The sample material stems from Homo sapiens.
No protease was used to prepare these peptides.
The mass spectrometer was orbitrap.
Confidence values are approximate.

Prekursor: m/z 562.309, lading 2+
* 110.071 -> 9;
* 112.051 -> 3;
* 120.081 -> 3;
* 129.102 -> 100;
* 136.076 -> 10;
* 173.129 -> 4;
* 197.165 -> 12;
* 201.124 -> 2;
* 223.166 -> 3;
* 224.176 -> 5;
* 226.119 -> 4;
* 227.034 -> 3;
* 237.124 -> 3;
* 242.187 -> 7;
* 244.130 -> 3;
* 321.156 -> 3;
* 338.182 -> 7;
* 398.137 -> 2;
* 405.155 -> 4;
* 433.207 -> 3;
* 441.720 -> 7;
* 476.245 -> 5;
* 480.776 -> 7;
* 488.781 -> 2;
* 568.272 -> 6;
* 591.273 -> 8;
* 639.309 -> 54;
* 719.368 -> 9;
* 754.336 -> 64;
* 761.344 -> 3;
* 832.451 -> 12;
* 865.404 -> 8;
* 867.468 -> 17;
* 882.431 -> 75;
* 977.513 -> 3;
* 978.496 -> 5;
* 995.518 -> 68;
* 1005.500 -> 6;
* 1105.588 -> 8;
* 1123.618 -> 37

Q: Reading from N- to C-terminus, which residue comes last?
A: Tyrosine (Y).

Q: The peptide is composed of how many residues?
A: Number of residues: 9.

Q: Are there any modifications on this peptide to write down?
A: None to report.

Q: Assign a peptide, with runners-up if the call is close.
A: KLKDATERY (prob. 0.99)

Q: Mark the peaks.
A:
882.431,y7+
995.518,y8+
754.336,y6+
639.309,y5+
1123.618,prec+
136.076,imm(Y)
865.404,y7-NH3+
441.720,y7++
338.182,y2+
242.187,b2+
568.272,y4+
978.496,y8-NH3+
224.176,b2-H2O+
244.130,int(KD)
321.156,y2-NH3+
977.513,y8-H2O+
433.207,y7-NH3++

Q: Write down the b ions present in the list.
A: b2.